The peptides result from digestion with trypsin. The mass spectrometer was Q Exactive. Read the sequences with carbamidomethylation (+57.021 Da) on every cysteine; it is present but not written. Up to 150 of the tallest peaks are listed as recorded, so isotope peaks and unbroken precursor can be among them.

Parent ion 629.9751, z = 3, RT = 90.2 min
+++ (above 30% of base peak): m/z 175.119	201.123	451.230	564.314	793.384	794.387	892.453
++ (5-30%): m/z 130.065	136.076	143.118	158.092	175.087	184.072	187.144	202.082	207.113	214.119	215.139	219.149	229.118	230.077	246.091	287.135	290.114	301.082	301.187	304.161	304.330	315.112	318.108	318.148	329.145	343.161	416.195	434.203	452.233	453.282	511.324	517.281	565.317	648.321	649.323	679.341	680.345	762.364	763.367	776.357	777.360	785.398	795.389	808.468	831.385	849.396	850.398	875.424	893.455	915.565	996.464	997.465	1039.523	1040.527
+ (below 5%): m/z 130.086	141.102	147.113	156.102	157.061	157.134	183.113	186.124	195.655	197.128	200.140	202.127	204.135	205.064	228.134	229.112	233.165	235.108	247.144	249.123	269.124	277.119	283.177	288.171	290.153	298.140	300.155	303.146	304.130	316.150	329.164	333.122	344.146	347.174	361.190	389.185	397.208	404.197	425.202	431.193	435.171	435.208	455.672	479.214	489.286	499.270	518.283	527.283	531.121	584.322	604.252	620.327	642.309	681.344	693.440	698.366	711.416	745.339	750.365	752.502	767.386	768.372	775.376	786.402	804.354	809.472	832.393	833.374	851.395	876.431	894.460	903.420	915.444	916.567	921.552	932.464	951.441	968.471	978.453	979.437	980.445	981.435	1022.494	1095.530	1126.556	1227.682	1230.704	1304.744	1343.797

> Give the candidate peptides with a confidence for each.
1. KAM(+15.99)GIMNSFVNDIFER - very high

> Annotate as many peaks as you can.
158.092: y1-NH3+; 175.119: y1+; 183.113: b2-NH3+; 184.072: internal NS-H2O; 186.124: internal VN-CO; 200.140: b2+; 201.123: internal DI-CO; 202.082: internal NS; 202.127: internal DI-CO isotope; 205.064: internal M(+15.99)G; 207.113: internal SF-CO; 214.119: internal VN; 219.149: internal FV-CO; 229.118: internal DI; 230.077: internal ND; 235.108: internal SF; 246.091: internal MN; 247.144: internal FV; 249.123: internal FE-CO; 277.119: internal FE; 283.177: b3-CH4SO+; 287.135: y2-NH3+; 304.161: y2+; 315.112: internal MNS-H2O; 316.150: b6-NH3++; 318.148: internal M(+15.99)GI; 329.145: internal VND; 329.164: b3-H2O+; 333.122: internal MNS; 343.161: internal NDI; 347.174: b3+; 361.190: internal FVN; 389.185: internal AM(+15.99)GI; 404.197: b4+; 416.195: b8-H2O++; 425.202: b8++; 434.203: y3-NH3+; 435.208: y3-NH3+ isotope; 451.230: y3+; 452.233: y3+ isotope; 453.282: b5-CH4SO+; 489.286: a5+; 499.270: b5-H2O+; 517.281: b5+; 518.283: b5+ isotope; 564.314: y4+; 565.317: y4+ isotope; 584.322: b6-CH4SO+; 620.327: a6+; 648.321: b6+; 649.323: b6+ isotope; 679.341: y5+; 680.345: y5+ isotope; 681.344: y5+ 2nd isotope; 698.366: b7-CH4SO+; 745.339: b7-NH3+; 762.364: b7+; 763.367: b7+ isotope; 775.376: y6-H2O+; 776.357: y6-NH3+; 777.360: y6-NH3+ isotope; 785.398: b8-CH4SO+; 786.402: b8-CH4SO+ isotope; 793.384: y6+; 794.387: y6+ isotope; 795.389: y6+ 2nd isotope; 831.385: b8-H2O+; 832.393: b8-H2O+ isotope; 849.396: b8+; 850.398: b8+ isotope; 851.395: b8+ 2nd isotope; 875.424: y7-NH3+; 876.431: y7-NH3+ isotope; 892.453: y7+; 893.455: y7+ isotope; 894.460: y7+ 2nd isotope; 932.464: b9-CH4SO+; 968.471: a9+; 978.453: b9-H2O+; 979.437: b9-NH3+; 980.445: b9-NH3+ isotope; 996.464: b9+; 997.465: b9+ isotope; 1022.494: y8-NH3+; 1039.523: y8+; 1040.527: y8+ isotope; 1095.530: b10+; 1126.556: y9+

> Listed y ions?
y1, y2, y3, y4, y5, y6, y7, y8 and y9.